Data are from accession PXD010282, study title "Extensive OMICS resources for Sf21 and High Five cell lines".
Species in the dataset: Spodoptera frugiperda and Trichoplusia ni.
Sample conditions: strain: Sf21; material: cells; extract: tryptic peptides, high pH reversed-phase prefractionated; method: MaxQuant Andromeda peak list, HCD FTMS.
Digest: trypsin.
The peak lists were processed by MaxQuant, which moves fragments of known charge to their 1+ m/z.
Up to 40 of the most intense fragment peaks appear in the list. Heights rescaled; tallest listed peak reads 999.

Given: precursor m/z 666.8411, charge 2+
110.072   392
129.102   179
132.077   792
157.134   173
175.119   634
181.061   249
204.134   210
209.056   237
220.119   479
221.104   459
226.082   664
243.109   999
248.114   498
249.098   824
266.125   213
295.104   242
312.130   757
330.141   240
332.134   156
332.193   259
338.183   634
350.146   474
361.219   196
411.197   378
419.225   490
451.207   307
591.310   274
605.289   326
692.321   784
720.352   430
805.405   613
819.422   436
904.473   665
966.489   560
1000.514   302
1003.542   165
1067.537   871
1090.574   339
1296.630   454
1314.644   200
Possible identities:
- NQSVVISGESGAGK, 0.99
Calculated monoisotopic mass: 1331.6681 Da | Precursor error: -0.3 ppm | Intensity explained: 40% | Cleavages seen: 9 of 13 | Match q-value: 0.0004 | Neutral mass: 1331.668 Da | Stretches of unproven order: N1-Q2, G8-E9, G11-A12, G13-K14
Fragment matches:
m/z 129.10: y1-H2O
m/z 204.13: y2
m/z 226.08: b2-NH3
m/z 243.11: b2
m/z 312.13: b3-H2O
m/z 330.14: b3
m/z 332.19: y4
m/z 411.20: b4-H2O
m/z 419.23: y5
m/z 605.29: y7
m/z 692.32: y8
m/z 805.41: y9
m/z 904.47: y10
m/z 1003.54: y11
m/z 1090.57: y12